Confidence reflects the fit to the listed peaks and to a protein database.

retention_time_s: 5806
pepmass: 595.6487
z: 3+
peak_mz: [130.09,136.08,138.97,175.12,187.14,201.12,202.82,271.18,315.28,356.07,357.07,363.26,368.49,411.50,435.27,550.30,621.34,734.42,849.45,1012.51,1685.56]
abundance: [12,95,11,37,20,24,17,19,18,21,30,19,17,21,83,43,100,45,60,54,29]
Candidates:
1. LSSLQMIYDIADFIR, 0.99
Chemical formula: C81H129N19O24S
Theoretical neutral mass: 1783.9179 Da
Precursor mass error: +3.6 ppm
Backbone bonds with an ion: 8 of 14
Neutral mass: 1783.924 Da
Fragment matches: 136.08: immonium Y | 175.12: y1 | 201.12: b2 | 271.18: y2-NH3 | 435.27: y3 | 550.30: y4 | 621.34: y5 | 734.42: y6 | 849.45: y7 | 1012.51: y8

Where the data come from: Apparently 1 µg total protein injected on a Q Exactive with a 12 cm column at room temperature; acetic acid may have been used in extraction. The protease used was trypsin. Which fragmentation method? HCD.